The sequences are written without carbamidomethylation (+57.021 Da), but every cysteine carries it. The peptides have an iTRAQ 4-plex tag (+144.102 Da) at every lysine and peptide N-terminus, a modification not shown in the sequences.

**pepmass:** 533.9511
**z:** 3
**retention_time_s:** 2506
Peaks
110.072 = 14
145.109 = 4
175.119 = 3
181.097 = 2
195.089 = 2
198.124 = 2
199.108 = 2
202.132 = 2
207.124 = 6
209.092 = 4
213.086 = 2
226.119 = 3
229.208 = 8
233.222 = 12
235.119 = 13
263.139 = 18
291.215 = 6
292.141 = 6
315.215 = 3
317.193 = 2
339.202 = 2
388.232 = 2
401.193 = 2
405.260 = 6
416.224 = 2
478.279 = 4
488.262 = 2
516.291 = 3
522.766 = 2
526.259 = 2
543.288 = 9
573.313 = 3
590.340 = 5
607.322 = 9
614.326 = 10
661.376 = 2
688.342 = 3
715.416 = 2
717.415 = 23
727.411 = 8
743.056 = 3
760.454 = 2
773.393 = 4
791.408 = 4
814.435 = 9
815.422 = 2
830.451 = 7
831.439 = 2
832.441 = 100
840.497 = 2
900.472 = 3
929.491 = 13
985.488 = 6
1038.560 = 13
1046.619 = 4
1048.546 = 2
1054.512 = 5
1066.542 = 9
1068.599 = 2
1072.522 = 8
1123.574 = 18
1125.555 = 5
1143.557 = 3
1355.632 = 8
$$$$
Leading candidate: KQGDDPHGITPF
Posterior probability: 0.95
Mods: only the fixed ones
Molecular formula: C66[13C]6H110N18[15N]2O21
Error: +1.1 ppm
Explained intensity: 53%
Backbone bonds with an ion: 5 of 11
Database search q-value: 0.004
Cleavage: one end was not made by the enzyme
Peaks accounted for:
mz,ion
110.07,immonium H
145.11,intact tag
181.10,TP-18 internal
195.09,HG internal
199.11,TP internal
207.12,PH-28 internal
213.09,DP internal
235.12,PH internal
263.14,y2
292.14,PHG internal
717.42,b4
814.44,b5-18
815.42,b5-17
832.44,b5
929.49,b6
1048.55,b7-18
1123.57,b8

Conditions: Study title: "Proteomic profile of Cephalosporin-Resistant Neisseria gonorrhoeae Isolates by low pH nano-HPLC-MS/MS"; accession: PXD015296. Taxonomy: Neisseria gonorrhoeae. The proteins underwent trypsin digestion. The peptides were measured on Q Exactive.